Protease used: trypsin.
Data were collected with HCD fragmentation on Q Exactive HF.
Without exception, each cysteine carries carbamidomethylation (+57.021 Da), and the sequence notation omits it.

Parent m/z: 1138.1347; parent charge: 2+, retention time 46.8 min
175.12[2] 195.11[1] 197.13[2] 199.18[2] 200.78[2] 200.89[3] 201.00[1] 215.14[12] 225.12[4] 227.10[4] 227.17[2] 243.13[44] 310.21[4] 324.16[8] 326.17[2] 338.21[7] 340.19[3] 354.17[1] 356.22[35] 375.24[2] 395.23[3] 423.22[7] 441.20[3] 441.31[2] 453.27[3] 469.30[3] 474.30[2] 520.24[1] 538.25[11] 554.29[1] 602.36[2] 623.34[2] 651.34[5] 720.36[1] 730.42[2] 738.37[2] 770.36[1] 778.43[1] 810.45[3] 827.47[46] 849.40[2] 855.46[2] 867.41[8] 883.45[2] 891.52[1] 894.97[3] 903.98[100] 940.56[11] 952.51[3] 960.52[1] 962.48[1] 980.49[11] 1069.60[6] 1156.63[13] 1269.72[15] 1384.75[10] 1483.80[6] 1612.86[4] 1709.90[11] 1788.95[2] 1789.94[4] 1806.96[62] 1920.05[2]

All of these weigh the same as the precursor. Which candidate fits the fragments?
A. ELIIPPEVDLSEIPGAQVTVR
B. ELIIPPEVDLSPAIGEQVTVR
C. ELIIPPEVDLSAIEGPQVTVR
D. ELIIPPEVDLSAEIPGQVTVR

A - ELIIPPEVDLSEIPGAQVTVR. Matching b and y ions: 23 for A, 20 for B, 20 for C and 20 for D.

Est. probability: 99%
Peak annotations: 175.12 (y1), 375.24 (y3), 474.30 (y4), 602.36 (y5), 730.42 (y7), 827.47 (y8), 940.56 (y9), 1069.60 (y10), 1156.63 (y11), 1269.72 (y12), 1384.75 (y13), 1483.80 (y14), 1612.86 (y15), 1709.90 (y16), 855.46 (y16^2), 1806.96 (y17), 903.98 (y17^2), 1920.05 (y18), 960.52 (y18^2), 243.13 (b2), 356.22 (b3), 469.30 (b4), 891.52 (b8), 810.45 (y8-NH3), 1788.95 (y17-H2O), 1789.94 (y17-NH3), 894.97 (y17-H2O^2), 225.12 (b2-H2O), 338.21 (b3-H2O), 215.14 (a2), 441.31 (a4), 195.11 (int(PP)), 199.18 (int(LI-CO)), 227.10 (int(PE)), 227.17 (int(LI)), 324.16 (int(PPE)), 326.17 (int(PEV)), 340.19 (int(EIP)), 354.17 (int(PGAQ)), 423.22 (int(PPEV)), 441.20 (int(PEVD)), 538.25 (int(PPEVD)), 554.29 (int(PEVDL)), 651.34 (int(PPEVDL))